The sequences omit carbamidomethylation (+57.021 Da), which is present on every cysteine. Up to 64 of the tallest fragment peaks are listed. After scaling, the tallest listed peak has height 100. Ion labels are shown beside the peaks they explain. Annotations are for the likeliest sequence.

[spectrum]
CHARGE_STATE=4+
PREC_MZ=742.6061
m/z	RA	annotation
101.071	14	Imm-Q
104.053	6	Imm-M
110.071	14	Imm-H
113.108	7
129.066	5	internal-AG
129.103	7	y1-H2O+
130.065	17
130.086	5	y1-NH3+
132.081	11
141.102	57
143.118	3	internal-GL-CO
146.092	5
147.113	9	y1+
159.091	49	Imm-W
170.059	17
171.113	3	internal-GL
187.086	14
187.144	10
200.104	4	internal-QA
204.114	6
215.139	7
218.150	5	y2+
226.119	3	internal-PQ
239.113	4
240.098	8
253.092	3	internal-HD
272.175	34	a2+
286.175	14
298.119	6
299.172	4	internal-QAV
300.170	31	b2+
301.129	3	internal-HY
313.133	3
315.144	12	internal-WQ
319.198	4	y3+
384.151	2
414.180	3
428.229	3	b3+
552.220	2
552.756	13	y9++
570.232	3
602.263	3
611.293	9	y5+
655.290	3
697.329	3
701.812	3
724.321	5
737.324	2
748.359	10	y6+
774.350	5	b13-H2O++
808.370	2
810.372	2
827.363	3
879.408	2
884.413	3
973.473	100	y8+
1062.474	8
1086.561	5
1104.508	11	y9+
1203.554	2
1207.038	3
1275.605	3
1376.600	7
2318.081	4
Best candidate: IWQQGSWAGLHDWQAVMPQHYETAK
Confidence: 90%
Other candidates: none
Modified residues: none; Molecular formula: C136H191N37O37S; Share of listed intensity explained: 59%; Precursor neutral mass: 2966.395 Da

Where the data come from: Digestion was done with trypsin. Measurements were performed with Q Exactive as the instrument. Fragment m/z values are singly charged equivalents where a charge could be assigned, and as recorded otherwise.